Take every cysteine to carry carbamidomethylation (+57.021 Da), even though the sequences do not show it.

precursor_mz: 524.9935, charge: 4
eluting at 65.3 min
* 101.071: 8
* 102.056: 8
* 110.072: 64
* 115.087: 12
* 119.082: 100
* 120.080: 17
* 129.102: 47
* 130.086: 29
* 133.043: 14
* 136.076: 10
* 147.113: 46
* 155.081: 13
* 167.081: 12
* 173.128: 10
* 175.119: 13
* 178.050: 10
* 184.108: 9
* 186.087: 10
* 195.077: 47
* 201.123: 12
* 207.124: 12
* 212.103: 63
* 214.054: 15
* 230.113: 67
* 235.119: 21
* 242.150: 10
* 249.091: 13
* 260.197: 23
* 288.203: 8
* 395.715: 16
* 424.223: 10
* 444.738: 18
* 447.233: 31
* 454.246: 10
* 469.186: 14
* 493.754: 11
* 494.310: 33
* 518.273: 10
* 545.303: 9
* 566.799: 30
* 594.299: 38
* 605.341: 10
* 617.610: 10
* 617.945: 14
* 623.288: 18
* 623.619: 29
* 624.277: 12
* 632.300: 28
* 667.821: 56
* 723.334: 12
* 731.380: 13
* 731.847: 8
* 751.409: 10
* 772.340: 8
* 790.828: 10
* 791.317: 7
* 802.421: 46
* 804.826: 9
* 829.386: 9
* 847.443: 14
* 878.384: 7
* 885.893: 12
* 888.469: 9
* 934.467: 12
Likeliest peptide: TQPNLDNCPFHEQPHLK and a sodium ion in place of a proton (+21.982 Da), position not fixed by the fragments [90%]
Precursor neutral mass: 2095.945 Da
Fragment annotation:
- 101.071: immonium Q
- 102.056: immonium E
- 110.072: immonium H
- 120.080: immonium F
- 129.102: y1-H2O
- 130.086: y1-NH3
- 133.043: immonium C(cam)
- 147.113: y1
- 212.103: b2-H2O
- 230.113: b2
- 260.197: y2
- 444.738: y7(2+)
- 494.310: y4
- 518.273: y8(2+)
- 566.799: y9(2+)
- 605.341: y5-NH3
- 623.288: y15(3+)
- 623.619: y15(3+) M+1
- 751.409: y6
- 772.340: y12(2+)
- 888.469: y7

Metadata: The biological material was derived from Macaca mulatta. Recorded for this sample: material: cerebrospinal fluid. The sample was digested using trypsin. Mass spectrometer Q Exactive, fragmentation HCD.